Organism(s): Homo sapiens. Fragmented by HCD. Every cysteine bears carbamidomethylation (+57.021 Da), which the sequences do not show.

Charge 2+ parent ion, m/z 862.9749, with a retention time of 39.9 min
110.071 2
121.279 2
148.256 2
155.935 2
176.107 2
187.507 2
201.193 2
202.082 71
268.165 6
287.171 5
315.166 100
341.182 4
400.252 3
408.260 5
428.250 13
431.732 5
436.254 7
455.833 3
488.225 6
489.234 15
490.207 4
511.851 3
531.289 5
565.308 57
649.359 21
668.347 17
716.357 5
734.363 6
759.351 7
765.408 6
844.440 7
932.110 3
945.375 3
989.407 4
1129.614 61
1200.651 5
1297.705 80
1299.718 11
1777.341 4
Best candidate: SNLLPAPGLPPHGQQAK - 0.99
Formula: C77H125N23O22
Theoretical neutral mass: 1723.9370 Da
Intensity explained: 81%
Source protein: AT-rich interactive domain-containing protein 3B (ARID3B, Q8IVW6)
Protein positions: 138-154
Protein's organism: Homo sapiens
Observed mass: 1723.935 Da
Order taken from the database: S1-N2, P7-L9, G13-K17
Ions assigned:
110.071 2 imm H
121.279 2 ?
148.256 2 ?
155.935 2 ?
176.107 2 ?
187.507 2 ?
201.193 2 ?
202.082 71 b2
268.165 6 PGL internal
287.171 5 a3
315.166 100 b3
341.182 4 ?
400.252 3 ?
408.260 5 ?
428.250 13 b4
431.732 5 y8(2+)
436.254 7 PAPGL internal
455.833 3 ?
488.225 6 ?
489.234 15 ?
490.207 4 ?
511.851 3 ?
531.289 5 y5
565.308 57 y11(2+)
649.359 21 y13(2+)
668.347 17 y6
716.357 5 ?
734.363 6 ?
759.351 7 ?
765.408 6 y7
844.440 7 ?
932.110 3 ?
945.375 3 ?
989.407 4 ?
1129.614 61 y11
1200.651 5 y12
1297.705 80 y13
1299.718 11 ?
1777.341 4 ?